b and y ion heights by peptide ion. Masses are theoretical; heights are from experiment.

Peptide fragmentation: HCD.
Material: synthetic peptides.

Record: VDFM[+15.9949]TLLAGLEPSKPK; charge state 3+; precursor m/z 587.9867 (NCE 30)
215.103|22 <b2>,244.166|22 <y2>,278.676|19 <y5²⁺>,343.198|7 <y6²⁺>,362.171|8 <b3>,463.769|6 <y9²⁺>,556.345|100 <y5>,627.377|10 <y12²⁺>
685.388|24 <y6>,700.895|18 <y13²⁺>,723.338|15 <b6>,774.429|42 <y14²⁺>,798.472|7 <y7>,831.942|41 <y15²⁺>,836.422|6 <b7>,855.493|36 <y8>
926.531|25 <y9>,964.481|18 <b9>,1039.615|22 <y10>

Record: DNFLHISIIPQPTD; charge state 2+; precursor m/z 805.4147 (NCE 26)
230.077|1 <b2>,235.092|5 <y2>,332.145|100 <y3>,377.146|1 <b3>,460.204|2 <y4>,470.748|1 <b8²⁺>,490.230|1 <b4>,527.290|1 <b9²⁺>
557.257|48 <y5>,575.816|1 <b10²⁺>,627.289|7 <b5>,639.846|1 <b11²⁺>,670.341|7 <y6>,688.372|1 <b12²⁺>,738.896|1 <b13²⁺>,740.373|13 <b6>
783.425|1 <y7>,827.405|6 <b7>,940.489|10 <b8>,1053.573|44 <b9>,1120.600|1 <y10>,1150.625|1 <b10>,1233.684|1 <y11>,1278.684|16 <b11>

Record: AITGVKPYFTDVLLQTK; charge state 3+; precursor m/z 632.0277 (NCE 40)
147.113|100 <y1>,185.128|95 <b2>,248.160|55 <y2>,286.176|12 <b3>,343.198|14 <b4>,376.219|33 <y3>,442.266|16 <b5>,489.303|59 <y4>
602.387|59 <y5>,614.335|10 <y10²⁺>,701.456|18 <y6>,726.909|7 <y12²⁺>,816.483|19 <y7>,830.477|8 <b8>,917.530|16 <y8>,1324.715|21 <y11>

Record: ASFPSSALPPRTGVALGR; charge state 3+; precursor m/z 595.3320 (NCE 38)
159.076|5 <b2>,175.119|13 <y1>,232.140|1 <y2>,345.224|1 <y3>,415.254|1 <y8²⁺>,463.780|5 <y9²⁺>,512.307|62 <y10²⁺>,568.849|16 <y11²⁺>
572.352|1 <y6>,604.367|15 <y12²⁺>,647.883|41 <y13²⁺>,673.399|9 <y7>,691.399|82 <y14²⁺>,739.926|100 <y15²⁺>,813.460|7 <y16²⁺>,856.976|1 <y17²⁺>
1023.606|3 <y10>